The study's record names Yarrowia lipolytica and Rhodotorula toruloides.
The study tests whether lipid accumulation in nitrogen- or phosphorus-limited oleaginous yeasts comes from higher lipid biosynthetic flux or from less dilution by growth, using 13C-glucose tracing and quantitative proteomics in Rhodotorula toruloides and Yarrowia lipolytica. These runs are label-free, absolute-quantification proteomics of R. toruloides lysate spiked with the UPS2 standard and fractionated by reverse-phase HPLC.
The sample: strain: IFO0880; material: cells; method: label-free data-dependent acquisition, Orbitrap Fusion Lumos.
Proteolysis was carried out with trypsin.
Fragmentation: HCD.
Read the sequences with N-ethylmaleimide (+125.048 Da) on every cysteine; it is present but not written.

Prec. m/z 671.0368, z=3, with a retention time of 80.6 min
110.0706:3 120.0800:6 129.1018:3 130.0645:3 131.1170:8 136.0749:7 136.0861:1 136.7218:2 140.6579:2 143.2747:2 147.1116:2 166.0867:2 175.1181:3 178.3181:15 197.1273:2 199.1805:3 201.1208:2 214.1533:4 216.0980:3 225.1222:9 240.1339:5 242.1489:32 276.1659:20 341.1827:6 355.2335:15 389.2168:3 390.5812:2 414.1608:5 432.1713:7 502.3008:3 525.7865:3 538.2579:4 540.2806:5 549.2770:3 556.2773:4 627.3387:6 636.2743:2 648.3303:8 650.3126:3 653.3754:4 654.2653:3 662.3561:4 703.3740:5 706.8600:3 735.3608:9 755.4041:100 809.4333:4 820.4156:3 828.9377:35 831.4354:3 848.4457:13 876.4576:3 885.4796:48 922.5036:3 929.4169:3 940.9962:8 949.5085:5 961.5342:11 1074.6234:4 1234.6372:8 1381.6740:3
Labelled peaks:
y1 +R 175.1181
y2 +T 276.1659
y6 648.3303
y7 +S 735.3608
y8 +L 848.4457
y9 +I 961.5342
y10 +L 1074.6234
y15^2 755.4041
y16^2 +F 828.9377
y17^2 +L 885.4796
y18^2 +Q 949.5085
b2 +IQ 242.1489
b3 +L 355.2335
b4 +F 502.3008
b10^2 525.7865
y18-NH3^2 940.9962
b2-NH3 225.1222
a2 214.1533
QLF internal 389.2168
PGSGHL internal 549.2770
Imm-H 110.0706
Imm-F 120.0800
Match: IQLFPGSGHLILSGSLDTR
Posterior probability: 99%
Modified residues: none | Elemental formula: C90H147N25O27 | Calculated monoisotopic mass: 2010.0898 Da | Explained intensity: 69% | Bond coverage: 11 of 18 | Observed mass: 2010.089 Da